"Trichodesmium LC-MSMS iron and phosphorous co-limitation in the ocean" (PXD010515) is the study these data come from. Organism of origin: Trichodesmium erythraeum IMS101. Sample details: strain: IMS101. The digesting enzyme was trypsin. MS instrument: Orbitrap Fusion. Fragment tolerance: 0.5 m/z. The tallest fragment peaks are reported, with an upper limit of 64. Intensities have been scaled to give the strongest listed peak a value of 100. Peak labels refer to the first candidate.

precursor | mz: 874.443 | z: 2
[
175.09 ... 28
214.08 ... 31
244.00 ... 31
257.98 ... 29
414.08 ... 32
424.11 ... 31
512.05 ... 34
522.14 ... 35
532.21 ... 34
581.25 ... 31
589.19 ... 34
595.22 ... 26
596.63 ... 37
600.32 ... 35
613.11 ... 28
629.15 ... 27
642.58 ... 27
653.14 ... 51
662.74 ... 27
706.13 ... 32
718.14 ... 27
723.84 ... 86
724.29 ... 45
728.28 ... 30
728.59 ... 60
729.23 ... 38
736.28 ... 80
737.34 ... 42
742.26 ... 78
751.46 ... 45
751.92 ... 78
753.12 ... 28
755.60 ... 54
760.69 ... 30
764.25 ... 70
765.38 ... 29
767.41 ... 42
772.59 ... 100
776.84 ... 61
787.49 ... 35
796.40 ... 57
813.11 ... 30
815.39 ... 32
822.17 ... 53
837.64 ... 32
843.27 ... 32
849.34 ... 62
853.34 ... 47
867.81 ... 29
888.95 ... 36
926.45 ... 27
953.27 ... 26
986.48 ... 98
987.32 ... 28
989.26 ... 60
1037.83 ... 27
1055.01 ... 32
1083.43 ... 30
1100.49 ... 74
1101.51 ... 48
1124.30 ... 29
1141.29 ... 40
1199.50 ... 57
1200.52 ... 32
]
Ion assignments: 175.09 y1, 589.19 y5, 736.28 y6, 849.34 y7, 986.48 y8, 1100.49 y9, 1199.50 y10, 600.32 y10^2+, 257.98 b3, 1083.43 y9-17, 737.34 y6 iso1, 987.32 y8 iso1, 1101.51 y9 iso1, 1200.52 y10 iso1
Suggested sequence: EAGYQVNHIFSLVDR, probability 99%
Mods: none | Calculated mass: 1746.8689 Da | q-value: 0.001 | From protein: Orotate phosphoribosyltransferase (pyrE, Q112A1) | Location: 157-171 | Organism: Trichodesmium erythraeum | Neutral mass: 1746.871 Da